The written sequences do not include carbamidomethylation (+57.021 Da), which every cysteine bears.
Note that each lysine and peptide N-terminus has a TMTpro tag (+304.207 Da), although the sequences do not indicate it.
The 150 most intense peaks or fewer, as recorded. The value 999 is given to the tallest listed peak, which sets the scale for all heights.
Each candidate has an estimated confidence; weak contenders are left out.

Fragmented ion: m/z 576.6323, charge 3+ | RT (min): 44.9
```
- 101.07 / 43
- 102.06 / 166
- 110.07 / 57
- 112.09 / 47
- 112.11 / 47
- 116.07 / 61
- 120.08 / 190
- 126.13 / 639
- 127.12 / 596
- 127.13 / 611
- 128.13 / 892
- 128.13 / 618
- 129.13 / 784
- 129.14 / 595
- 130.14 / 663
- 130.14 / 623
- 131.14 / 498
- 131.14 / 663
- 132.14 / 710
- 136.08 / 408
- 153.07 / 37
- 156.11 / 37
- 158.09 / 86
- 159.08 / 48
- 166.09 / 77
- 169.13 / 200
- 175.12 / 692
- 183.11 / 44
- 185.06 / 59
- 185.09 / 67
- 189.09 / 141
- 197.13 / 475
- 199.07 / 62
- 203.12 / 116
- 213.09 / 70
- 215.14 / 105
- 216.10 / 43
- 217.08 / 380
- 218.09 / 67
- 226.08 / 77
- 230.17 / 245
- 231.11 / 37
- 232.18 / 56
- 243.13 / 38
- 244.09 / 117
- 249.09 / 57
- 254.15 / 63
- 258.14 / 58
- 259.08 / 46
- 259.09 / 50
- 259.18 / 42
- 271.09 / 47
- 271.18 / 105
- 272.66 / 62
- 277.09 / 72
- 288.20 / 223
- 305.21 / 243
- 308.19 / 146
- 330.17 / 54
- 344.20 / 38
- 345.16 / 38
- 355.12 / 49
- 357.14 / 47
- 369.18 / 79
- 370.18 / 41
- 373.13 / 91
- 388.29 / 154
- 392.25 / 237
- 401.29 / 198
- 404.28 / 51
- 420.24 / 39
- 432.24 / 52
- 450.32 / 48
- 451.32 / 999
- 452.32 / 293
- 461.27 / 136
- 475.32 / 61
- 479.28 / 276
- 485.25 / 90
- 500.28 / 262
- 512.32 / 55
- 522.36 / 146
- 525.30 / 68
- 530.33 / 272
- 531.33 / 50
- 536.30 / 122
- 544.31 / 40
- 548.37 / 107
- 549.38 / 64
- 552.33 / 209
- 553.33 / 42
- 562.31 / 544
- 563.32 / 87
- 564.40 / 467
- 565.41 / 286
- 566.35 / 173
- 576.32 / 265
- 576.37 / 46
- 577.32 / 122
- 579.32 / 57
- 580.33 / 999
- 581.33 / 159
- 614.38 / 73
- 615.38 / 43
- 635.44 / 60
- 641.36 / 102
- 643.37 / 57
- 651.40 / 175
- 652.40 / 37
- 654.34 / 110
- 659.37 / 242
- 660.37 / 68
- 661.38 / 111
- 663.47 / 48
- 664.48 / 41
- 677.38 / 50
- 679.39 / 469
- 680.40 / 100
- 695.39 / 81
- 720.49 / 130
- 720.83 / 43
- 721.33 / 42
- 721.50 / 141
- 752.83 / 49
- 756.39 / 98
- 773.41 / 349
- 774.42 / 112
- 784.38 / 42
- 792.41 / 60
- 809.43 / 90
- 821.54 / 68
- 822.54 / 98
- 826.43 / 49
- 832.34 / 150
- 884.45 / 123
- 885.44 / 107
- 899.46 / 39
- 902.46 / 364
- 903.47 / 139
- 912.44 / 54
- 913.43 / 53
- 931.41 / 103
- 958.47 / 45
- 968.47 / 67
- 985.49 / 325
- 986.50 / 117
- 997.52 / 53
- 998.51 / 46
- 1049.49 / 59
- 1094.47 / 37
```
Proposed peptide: SSTVM[Oxidation]ENEEILR
ID confidence: 99%
Could also be: none found
Formula: C65[13C]7H123N17[15N]2O27S
Share of listed intensity explained: 61%
Backbone bonds with an ion: 11 of 11
Precursor neutral mass: 1726.875 Da
Stretches of unproven order: none
Fragment matches:
102.06: imm. E
112.09: imm. R-NH3
126.13: tag reporter
127.12: tag reporter
127.13: tag reporter
128.13: tag reporter
128.13: tag reporter
129.13: tag reporter
129.14: tag reporter
130.14: tag reporter
130.14: tag reporter
131.14: tag reporter
131.14: tag reporter
132.14: tag reporter
158.09: y1-NH3
175.12: y1
271.18: y2-NH3
288.20: y2
305.21: tag ion
355.12: int(ENE-H2O)
373.13: int(ENE)
392.25: b1
401.29: y3
461.27: b2-H2O
479.28: b2
512.32: y4-H2O
530.33: y4
531.33: y4 M+1
552.33: a3
553.33: a3 M+1
562.31: b3-H2O
563.32: b3-H2O M+1
580.33: b3
581.33: b3 M+1
641.36: y5-H2O
651.40: a4
652.40: a4 M+1
659.37: y5
660.37: y5 M+1
661.38: b4-H2O
679.39: b4
680.40: b4 M+1
756.39: y6-NH3
773.41: y6
774.42: y6 M+1
826.43: b5
884.45: y7-H2O
885.44: y7-NH3
902.46: y7
903.47: y7 M+1
985.49: y8-CH4SO
986.50: y8-CH4SO M+1
1049.49: y8

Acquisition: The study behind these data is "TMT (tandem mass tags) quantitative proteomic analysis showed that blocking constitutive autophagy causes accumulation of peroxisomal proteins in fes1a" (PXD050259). organism=Arabidopsis thaliana. Recorded for this sample: material: seedlings; medium: MS solid medium. Digested with trypsin. MS2 spectra: HCD, acquired on Q Exactive HF.